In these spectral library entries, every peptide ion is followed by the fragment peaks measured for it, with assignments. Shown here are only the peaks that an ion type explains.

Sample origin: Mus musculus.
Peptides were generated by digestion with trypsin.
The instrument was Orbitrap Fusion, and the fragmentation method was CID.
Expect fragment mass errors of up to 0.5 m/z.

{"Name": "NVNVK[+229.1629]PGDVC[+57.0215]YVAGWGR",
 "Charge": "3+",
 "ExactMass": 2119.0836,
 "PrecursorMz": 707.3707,
 "x": [232.2,392.9,427.4,475.3,577.0,636.7,645.5,657.1,668.8,738.7,784.6,785.7,787.9,808.4,823.7,847.6,945.2,954.3,968.5,1067.6,1336.6,1337.7],
 "y": [0.072,0.410,0.123,0.262,0.267,0.250,0.169,0.168,0.627,0.200,0.405,0.129,0.135,0.219,0.216,0.511,0.280,1.000,0.154,0.099,0.540,0.388],
 "annotation": ["y2","b5^2+","b4","y4","b9^2+","y15^3+","y6","b10^2+","y12^2+","b11^2+","b5","b5 M+1","b12^2+","y7","b13^2+","y13^2+","b15^2+ or y15-H2O^2+","y15^2+","y8","y9","y12","y12 M+1"]}
Probability correct: 99%